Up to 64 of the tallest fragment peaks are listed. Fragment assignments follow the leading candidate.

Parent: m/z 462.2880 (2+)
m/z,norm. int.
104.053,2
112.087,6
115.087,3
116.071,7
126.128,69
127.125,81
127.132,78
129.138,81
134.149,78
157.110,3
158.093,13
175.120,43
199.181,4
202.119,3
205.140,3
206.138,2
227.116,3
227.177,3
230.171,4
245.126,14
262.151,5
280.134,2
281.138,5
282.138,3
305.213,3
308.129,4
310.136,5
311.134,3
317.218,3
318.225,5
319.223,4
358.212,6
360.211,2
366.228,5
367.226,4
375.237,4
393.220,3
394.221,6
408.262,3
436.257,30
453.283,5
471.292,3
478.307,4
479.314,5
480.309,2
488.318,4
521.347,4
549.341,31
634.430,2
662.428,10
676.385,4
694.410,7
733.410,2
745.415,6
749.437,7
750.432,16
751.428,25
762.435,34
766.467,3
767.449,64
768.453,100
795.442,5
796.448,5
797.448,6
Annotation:
175.120 → y1
262.151 → y2
375.237 → y3
767.449 → y6
549.341 → b4
662.428 → b5
157.110 → y1-H2O
158.093 → y1-NH3
245.126 → y2-NH3
358.212 → y3-NH3
750.432 → y6-NH3
366.228 → b6-H2O(2+)
521.347 → a4
634.430 → a5
453.283 → p-H2O(2+)
112.087 → imm(R-NH3)
Peptide candidates:
1. RHVRISR - moderate, 75%
Precursor neutral mass: 922.561 Da

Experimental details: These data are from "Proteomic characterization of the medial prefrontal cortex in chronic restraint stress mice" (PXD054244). Species: Mus musculus. The protease used was trypsin. MS/MS acquired on Orbitrap Fusion Lumos.